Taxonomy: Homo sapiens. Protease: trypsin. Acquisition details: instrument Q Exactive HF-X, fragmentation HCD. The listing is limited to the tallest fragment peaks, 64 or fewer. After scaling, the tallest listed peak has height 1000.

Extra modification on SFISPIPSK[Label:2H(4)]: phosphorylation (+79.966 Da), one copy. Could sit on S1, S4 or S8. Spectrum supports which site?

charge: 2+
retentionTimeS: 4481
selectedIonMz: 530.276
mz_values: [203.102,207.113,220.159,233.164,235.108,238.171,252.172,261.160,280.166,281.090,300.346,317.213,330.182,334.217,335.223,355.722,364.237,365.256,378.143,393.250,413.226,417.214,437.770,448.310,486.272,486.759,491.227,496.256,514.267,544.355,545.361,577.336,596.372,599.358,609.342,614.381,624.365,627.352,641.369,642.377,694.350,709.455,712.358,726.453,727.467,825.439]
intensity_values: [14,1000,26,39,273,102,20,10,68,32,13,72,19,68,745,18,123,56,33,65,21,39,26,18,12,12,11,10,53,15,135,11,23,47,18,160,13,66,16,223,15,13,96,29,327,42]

Compatible with b2 at 235.108, y6 at 712.358 and y7 at 825.439: S4. Not compatible: S1. For y2 at 238.171, y3 at 335.223 and y5 at 545.361, S4 gives a match and placement on S8 gives none. The site is S4: SFIS[Phospho]PIPSK[Label:2H(4)].

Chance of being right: 99%
Fragment ions: 207.113 (a2); 335.223 (y3); 727.467 (y7-H3PO4); 235.108 (b2); 614.381 (y6-H3PO4); 545.361 (y5); 364.237 (y7-H3PO4++); 238.171 (y2); 712.358 (y6); 317.213 (y3-H2O); 627.352 (b6-H3PO4); 514.267 (b5-H3PO4); 825.439 (y7); 233.164 (int(FI-CO)); 417.214 (b4-H3PO4); 378.143 (int(IS[Phospho]P)); 281.090 (int(IS[Phospho])); 220.159 (y2-H2O); 437.770 (y8-H3PO4++); 413.226 (y7++); 330.182 (b3-H2O); 448.310 (y4); 694.350 (y6-H2O); 486.759 (y8++); 491.227 (int(IS[Phospho]PI)); 261.160 (int(FI))